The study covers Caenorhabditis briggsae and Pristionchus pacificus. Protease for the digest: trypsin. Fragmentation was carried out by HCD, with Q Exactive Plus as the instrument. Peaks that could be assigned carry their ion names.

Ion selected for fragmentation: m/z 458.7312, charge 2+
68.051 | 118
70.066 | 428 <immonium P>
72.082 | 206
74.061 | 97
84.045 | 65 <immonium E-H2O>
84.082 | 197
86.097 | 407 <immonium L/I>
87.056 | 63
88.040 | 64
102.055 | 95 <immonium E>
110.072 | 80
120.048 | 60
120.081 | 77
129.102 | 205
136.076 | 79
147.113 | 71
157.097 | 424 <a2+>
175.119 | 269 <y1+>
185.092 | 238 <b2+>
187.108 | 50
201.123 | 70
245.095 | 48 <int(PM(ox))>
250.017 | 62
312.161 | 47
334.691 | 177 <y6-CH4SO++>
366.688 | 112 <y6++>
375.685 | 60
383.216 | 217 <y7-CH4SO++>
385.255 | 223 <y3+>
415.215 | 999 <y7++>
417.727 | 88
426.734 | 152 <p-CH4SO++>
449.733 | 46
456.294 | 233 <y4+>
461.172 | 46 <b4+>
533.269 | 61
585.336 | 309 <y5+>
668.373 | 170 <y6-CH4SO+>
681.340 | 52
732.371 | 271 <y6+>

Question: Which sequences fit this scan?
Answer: SPM(ox)EAPIR
P(correct): 0.99
Close rivals: none found

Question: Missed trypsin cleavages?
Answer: No, none.